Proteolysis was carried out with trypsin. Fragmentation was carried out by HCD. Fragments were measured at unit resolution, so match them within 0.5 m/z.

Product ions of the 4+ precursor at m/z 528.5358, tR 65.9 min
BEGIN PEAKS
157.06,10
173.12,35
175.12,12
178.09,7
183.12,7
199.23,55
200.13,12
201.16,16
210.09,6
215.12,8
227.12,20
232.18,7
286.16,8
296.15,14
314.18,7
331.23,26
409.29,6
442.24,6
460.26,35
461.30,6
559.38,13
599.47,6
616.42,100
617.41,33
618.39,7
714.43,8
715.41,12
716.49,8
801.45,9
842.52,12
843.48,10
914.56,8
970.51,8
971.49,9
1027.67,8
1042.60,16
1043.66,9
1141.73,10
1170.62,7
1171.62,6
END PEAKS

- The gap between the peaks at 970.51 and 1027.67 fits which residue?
  Here the gap is 57.16, a match for glycine (G) with its residue mass of 57.02.

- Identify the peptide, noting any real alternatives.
  1. LLSIYNEHGIQQVGVEVGR (prob. 99%)

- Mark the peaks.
  175.12 [y1+], 199.23 [a2+], 215.12 [y2-NH3+], 227.12 [b2+], 232.18 [y2+], 286.16 [a3+], 296.15 [b3-H2O+ or b5++], 331.23 [y3+], 409.29 [b4-H2O+], 442.24 [y4-H2O+], 460.26 [y4+], 461.30 [y4+ M+1], 559.38 [y5+], 599.47 [y6-NH3+], 616.42 [y6+], 617.41 [y6+ M+1], 715.41 [y7+], 716.49 [y7+ M+1], 970.51 [b8+], 971.49 [y9+], 1027.67 [b9+], 1141.73 [y11+]

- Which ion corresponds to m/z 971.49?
  The peak at m/z 971.49 belongs to y9+, i.e. the last 9 residues (QQVGVEVGR), charge 1+.

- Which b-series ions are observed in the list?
  b2, b8 and b9.